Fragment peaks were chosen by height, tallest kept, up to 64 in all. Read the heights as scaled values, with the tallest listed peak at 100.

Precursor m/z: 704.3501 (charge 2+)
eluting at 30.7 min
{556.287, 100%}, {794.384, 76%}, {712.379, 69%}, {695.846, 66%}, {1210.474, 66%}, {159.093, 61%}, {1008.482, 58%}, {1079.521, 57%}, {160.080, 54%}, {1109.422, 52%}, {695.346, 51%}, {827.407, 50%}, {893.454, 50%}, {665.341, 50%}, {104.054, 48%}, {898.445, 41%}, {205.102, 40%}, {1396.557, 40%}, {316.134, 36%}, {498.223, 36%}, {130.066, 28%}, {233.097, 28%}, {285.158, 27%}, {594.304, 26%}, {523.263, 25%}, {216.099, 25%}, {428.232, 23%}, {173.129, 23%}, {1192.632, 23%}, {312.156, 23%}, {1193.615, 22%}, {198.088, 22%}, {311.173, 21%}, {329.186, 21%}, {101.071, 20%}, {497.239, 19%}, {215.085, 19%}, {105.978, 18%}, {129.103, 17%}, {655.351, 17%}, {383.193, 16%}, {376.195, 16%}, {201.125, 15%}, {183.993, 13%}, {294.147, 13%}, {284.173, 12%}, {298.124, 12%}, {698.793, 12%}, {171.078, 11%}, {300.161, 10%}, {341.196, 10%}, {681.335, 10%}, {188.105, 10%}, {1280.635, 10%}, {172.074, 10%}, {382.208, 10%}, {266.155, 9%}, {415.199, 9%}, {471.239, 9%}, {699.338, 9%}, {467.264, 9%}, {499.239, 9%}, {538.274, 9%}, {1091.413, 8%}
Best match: QSLADVEAAFGGSR
Confidence in the match: 99%
Precursor error: +4.7 ppm
Matched intensity: 39%
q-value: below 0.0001
From protein: dTDP-glucose 4,6-dehydratase (rfbB, A0A4P6HLP5)
Residues the ladder does not order: Q1-S2, G11-R14
What each peak is:
101.071: a1
188.105: a2
198.088: b2-H2O
216.099: b2
311.173: b3-H2O
312.156: b3-NH3
329.186: b3
376.195: y4
382.208: b4-H2O
383.193: b4-NH3
497.239: b5-H2O
498.223: b5-NH3
523.263: y5
594.304: y6
665.341: y7
695.346: parent-H2O++
695.846: parent-H2O++ iso1
794.384: y8
893.454: y9
1008.482: y10
1079.521: y11

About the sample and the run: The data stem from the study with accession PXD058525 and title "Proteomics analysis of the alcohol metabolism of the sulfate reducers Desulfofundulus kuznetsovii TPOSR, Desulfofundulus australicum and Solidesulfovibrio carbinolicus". Sample conditions: material: cells; genotype: wild type; treatment: electron donor: ethanol; dose: 20 mM; medium: sulfate basal medium with cobalt and vitamin B12; time: mid-exponential phase. Proteins were proteolysed with trypsin. Run on Orbitrap Exploris 480, fragmented with HCD.